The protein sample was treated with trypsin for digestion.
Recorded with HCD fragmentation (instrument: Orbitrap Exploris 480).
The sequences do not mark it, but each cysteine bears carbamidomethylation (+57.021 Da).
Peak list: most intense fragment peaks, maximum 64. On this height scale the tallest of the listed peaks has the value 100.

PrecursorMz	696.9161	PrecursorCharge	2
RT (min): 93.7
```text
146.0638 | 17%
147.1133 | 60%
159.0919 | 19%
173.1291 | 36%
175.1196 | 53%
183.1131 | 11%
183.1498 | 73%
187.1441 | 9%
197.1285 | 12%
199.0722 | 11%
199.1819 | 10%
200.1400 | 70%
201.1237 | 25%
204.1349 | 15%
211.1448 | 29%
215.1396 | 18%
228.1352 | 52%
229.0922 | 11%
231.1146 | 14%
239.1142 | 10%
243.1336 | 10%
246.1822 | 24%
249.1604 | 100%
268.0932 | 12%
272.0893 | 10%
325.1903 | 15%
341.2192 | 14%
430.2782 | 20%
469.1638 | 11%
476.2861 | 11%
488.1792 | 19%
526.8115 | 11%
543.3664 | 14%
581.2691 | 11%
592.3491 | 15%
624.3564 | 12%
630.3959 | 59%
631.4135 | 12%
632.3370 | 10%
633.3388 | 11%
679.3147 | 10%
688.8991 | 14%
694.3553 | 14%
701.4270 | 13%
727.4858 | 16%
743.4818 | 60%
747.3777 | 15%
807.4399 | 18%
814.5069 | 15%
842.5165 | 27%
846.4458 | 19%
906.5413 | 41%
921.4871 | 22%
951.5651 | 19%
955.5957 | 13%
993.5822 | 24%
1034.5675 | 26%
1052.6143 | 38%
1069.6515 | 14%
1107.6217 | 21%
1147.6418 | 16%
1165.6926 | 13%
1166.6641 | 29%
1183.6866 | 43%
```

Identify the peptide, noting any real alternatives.
NLITHINDLLVK, 99%

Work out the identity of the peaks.
  200.1400 a2
  147.1133 y1
  228.1352 b2
  1052.6143 y9
  1034.5675 b9
  246.1822 y2
  921.4871 b8
  951.5651 y8
  1147.6418 b10
  814.5069 y7
  341.2192 b3
  701.4270 y6
  1165.6926 y10
  526.8115 y9(2+)
  476.2861 y8(2+)

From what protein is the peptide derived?
Heat shock protein 75 kDa, mitochondrial (101737543, H9U397), residues 677 to 688.

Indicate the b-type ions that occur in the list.
b2, b3, b8, b9 and b10.

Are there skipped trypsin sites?
No.